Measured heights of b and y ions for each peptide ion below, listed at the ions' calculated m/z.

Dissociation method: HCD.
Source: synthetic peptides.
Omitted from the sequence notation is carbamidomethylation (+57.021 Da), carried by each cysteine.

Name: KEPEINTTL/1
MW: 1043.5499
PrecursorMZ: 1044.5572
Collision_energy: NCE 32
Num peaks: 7
258.1448 17 b2
484.2402 22 b4
597.3243 53 b5
711.3672 14 b6
787.4196 100 y7
812.4149 18 b7
913.4625 19 b8

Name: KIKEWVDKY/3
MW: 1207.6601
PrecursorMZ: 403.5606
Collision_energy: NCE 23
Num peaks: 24
182.0812 39 y1
185.6443 1 b3++
242.1863 9 b2
250.1656 4 b4++
262.6394 6 y4++
310.1761 14 y2
343.2052 10 b5++
355.6790 6 y5++
370.2813 3 b3
392.7394 8 b6++
420.2003 1 y6++
425.2031 45 y3
450.2529 10 b7++
484.2478 33 y7++
499.3239 4 b4
514.3004 24 b8++
524.2715 29 y4
540.7899 100 y8++
685.4032 2 b5
710.3508 8 y5
784.4716 3 b6
839.3934 9 y6
899.4985 8 b7
967.4883 2 y7

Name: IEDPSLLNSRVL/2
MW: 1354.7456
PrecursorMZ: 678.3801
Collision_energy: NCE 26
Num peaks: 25
132.1019 1 y1
231.1703 3 y2
243.1339 45 b2
358.1609 46 b3
387.2714 4 y3
455.2137 2 b4
474.3035 10 y4
499.8033 82 y9++
542.2457 6 b5
557.3168 37 y10++
563.2986 4 b10++
588.3464 41 y5
612.8328 7 b11++
621.8381 3 y11++
655.3297 14 b6
701.4304 52 y6
768.4138 9 b7
814.5145 17 y7
882.4567 2 b8
901.5466 19 y8
998.5993 100 y9
1113.6262 73 y10
1125.5898 3 b10
1224.6583 2 b11
1242.6688 14 y11

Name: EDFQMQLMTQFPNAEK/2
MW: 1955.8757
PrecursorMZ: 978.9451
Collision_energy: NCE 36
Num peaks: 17
147.1128 5 y1
245.0768 25 b2
347.1925 14 y3
392.1452 8 b3
461.2354 9 y4
520.2038 8 b4
558.2882 100 y5
651.2443 6 b5
705.3566 31 y6
779.3029 2 b6
833.4152 4 y7
892.3869 2 b7
934.4629 15 y8
1065.5034 14 y9
1178.5874 8 y10
1306.6460 3 y11
1437.6865 3 y12